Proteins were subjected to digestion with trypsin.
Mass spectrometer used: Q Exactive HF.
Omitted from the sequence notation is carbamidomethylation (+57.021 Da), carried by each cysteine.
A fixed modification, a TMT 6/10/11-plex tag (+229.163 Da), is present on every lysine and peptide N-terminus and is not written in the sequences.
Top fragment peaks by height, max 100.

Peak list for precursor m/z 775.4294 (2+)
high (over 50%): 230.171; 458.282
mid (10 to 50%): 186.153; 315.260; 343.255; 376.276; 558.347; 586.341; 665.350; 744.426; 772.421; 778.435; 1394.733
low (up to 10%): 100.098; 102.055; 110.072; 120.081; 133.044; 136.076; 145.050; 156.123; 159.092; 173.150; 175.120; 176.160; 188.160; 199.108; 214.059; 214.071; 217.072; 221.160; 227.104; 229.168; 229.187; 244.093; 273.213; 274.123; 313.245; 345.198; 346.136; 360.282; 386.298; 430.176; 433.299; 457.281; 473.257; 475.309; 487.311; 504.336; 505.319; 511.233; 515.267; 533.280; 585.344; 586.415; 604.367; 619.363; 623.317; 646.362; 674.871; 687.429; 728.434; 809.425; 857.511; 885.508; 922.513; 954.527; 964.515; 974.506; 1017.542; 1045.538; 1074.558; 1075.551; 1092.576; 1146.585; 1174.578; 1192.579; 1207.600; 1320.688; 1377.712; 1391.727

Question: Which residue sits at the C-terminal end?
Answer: K = lysine.

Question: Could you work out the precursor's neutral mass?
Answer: By the relation M = (m/z − 1.00728) × 2, M is 1548.844 Da.

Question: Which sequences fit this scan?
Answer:
1. LDQWLCEK [99%]

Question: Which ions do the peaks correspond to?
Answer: 102.055 -> imm(E), 133.044 -> imm(C(cam)), 159.092 -> imm(W), 230.171 -> cleaved tag, 244.093 -> internal DQ, 274.123 -> internal LC, 315.260 -> a(1), 343.255 -> b(1), 376.276 -> y(1), 430.176 -> internal DQW, 458.282 -> b(2), 487.311 -> y(2)-H2O, 505.319 -> y(2), 558.347 -> a(3), 586.341 -> b(3), 665.350 -> y(3), 744.426 -> a(4), 772.421 -> b(4), 778.435 -> y(4), 857.511 -> a(5), 885.508 -> b(5), 964.515 -> y(5), 1017.542 -> a(6), 1045.538 -> b(6), 1074.558 -> y(6)-H2O, 1075.551 -> y(6)-NH3, 1092.576 -> y(6), 1146.585 -> a(7), 1174.578 -> b(7), 1207.600 -> y(7)

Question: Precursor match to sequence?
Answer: A theoretical m/z of 775.4261 puts the error at +4.3 ppm.

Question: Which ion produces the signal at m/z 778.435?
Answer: Assignment for m/z 778.435: y(4), i.e. the last 4 residues (LCEK), charge 1+.

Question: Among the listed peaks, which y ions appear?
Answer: y1, y2, y3, y4, y5, y6 and y7.